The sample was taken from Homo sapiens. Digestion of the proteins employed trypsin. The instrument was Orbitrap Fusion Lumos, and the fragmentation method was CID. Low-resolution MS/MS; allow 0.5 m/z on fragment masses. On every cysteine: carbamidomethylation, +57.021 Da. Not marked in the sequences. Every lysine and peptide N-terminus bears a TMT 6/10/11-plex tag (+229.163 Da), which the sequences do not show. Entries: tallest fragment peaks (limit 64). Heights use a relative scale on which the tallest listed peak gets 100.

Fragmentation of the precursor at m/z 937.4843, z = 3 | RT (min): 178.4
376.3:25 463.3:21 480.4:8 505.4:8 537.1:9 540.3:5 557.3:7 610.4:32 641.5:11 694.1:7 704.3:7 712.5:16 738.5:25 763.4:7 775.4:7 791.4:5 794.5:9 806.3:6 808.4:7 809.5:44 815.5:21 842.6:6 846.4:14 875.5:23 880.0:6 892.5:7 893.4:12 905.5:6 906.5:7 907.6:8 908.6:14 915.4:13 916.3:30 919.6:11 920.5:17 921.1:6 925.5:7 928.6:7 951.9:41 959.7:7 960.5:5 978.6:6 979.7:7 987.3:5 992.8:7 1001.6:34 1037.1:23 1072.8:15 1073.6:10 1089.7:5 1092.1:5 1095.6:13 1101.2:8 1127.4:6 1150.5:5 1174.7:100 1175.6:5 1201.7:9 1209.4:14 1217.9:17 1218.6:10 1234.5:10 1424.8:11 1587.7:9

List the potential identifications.
1. QLGLAYGYNSQYDEAVAQFSK [secure]

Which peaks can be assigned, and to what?
b19++ 1174.7
y5 809.5
b15++ 951.9
b16++ 1001.6
y3 610.4
b14++ 916.3
y1 376.3
y4 738.5
b17++ 1037.1
b6 875.5
y2 463.3
b20++ or y20-H2O++ 1217.9
b5 712.5
y6 908.6
b8 1095.6
b11 1424.8
b4 641.5
b12++ 794.5
b12 1587.7
b18++ 1101.2
b14-H2O++ 907.6
y10++ 694.1
y7 979.7
b18-H2O++ 1092.1
y5-H2O 791.4